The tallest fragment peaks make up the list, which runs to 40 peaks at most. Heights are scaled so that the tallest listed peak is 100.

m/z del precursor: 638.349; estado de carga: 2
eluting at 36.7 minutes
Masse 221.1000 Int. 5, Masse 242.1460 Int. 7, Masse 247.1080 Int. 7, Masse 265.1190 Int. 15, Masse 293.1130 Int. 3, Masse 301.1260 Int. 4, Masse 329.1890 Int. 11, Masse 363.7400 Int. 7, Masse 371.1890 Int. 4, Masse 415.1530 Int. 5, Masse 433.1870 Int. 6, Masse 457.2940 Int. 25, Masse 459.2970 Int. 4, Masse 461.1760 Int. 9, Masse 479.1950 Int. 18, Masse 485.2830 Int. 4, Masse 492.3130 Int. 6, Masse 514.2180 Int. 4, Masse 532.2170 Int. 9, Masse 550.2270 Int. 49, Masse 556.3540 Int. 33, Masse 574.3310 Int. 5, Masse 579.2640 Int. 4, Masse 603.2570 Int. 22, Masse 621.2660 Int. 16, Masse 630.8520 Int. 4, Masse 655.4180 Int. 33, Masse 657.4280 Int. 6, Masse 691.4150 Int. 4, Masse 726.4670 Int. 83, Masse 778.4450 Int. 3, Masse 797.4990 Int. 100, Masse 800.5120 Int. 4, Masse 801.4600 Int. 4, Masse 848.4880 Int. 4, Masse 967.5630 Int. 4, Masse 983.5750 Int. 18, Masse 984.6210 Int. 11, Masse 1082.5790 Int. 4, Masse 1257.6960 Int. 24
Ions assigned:
265.1190: a2
293.1130: b2
329.1890: y3
363.7400: y7^2
457.2940: y4
461.1760: b3-18
479.1950: b3
532.2170: b4-18
550.2270: b4
556.3540: y5
603.2570: b5-18
621.2660: b5
655.4180: y6
726.4670: y7
797.4990: y8
983.5750: y9
Peptide matches:
1. EYWAAVVKPGR, probability 0.99
Theoretical neutral mass: 1274.6772 Da
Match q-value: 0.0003
From protein: Large ribosomal subunit protein uL16 (rplP, A5FMZ3)
Residues: 93-103
Measured neutral mass: 1274.683 Da
Cleavage: one end was not made by the enzyme
Residues the ladder does not order: E1-Y2, P9-R11

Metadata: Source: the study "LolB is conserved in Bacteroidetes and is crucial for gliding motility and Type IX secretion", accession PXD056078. Derived from Flavobacterium johnsoniae. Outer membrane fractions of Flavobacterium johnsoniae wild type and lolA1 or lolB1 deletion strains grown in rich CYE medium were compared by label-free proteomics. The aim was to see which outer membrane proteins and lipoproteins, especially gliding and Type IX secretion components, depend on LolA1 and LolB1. Digested with trypsin. Instrument for these spectra: timsTOF Pro.